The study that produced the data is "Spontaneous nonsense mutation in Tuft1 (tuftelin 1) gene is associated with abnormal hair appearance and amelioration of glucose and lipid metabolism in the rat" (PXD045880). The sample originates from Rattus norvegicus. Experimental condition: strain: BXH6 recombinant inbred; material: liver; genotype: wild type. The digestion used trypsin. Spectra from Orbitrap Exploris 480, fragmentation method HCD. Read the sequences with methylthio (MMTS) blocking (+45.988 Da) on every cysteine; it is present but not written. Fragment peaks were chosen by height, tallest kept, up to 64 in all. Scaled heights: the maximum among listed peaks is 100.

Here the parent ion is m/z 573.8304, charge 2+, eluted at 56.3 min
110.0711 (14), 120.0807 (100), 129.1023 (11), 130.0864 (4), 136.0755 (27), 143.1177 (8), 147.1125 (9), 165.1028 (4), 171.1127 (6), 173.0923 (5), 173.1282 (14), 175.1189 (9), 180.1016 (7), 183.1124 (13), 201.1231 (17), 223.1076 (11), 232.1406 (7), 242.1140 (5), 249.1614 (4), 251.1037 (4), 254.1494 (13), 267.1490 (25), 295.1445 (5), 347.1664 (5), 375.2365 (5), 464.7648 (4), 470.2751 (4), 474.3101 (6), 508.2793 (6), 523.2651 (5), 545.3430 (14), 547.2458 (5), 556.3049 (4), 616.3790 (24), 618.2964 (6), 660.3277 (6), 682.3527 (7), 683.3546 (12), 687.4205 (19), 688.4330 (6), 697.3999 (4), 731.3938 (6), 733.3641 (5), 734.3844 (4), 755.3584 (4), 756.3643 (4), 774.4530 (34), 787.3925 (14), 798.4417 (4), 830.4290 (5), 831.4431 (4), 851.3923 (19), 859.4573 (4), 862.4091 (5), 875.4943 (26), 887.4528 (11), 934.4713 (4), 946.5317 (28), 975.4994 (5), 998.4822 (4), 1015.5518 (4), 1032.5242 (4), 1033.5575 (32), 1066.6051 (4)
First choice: ISATSAAAVLSR (confident, 99%)
Formula: C48H87N15O17
Monoisotopic mass: 1145.6404 Da
Precursor error: +5.1 ppm
Share of listed intensity explained: 38%
Backbone bonds with an ion: 10 of 11
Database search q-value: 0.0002
Protein match: GATA zinc finger domain containing 2A (Gatad2a, A0ABK0LDI1)
Location: 403-414
Taxon: Rattus norvegicus
Neutral mass: 1145.646 Da
Residues whose order the peaks leave open: L10-S11
Peak assignments:
110.0711 14 unassigned
120.0807 100 unassigned
129.1023 11 unassigned
130.0864 4 unassigned
136.0755 27 unassigned
143.1177 8 unassigned
147.1125 9 unassigned
165.1028 4 unassigned
171.1127 6 unassigned
173.0923 5 unassigned
173.1282 14 a2
175.1189 9 y1
180.1016 7 unassigned
183.1124 13 b2-H2O
201.1231 17 b2
223.1076 11 unassigned
232.1406 7 unassigned
242.1140 5 unassigned
249.1614 4 unassigned
251.1037 4 unassigned
254.1494 13 b3-H2O
267.1490 25 unassigned
295.1445 5 unassigned
347.1664 5 unassigned
375.2365 5 y3
464.7648 4 y10-H2O 2+
470.2751 4 unassigned
474.3101 6 y4
508.2793 6 y11-H2O 2+
523.2651 5 unassigned
545.3430 14 y5
547.2458 5 unassigned
556.3049 4 unassigned
616.3790 24 y6
618.2964 6 unassigned
660.3277 6 unassigned
682.3527 7 unassigned
683.3546 12 unassigned
687.4205 19 y7
688.4330 6 unassigned
697.3999 4 unassigned
731.3938 6 unassigned
733.3641 5 unassigned
734.3844 4 unassigned
755.3584 4 unassigned
756.3643 4 unassigned
774.4530 34 y8
787.3925 14 unassigned
798.4417 4 unassigned
830.4290 5 unassigned
831.4431 4 unassigned
851.3923 19 unassigned
859.4573 4 unassigned
862.4091 5 unassigned
875.4943 26 y9
887.4528 11 unassigned
934.4713 4 unassigned
946.5317 28 y10
975.4994 5 unassigned
998.4822 4 unassigned
1015.5518 4 y11-H2O
1032.5242 4 unassigned
1033.5575 32 y11
1066.6051 4 unassigned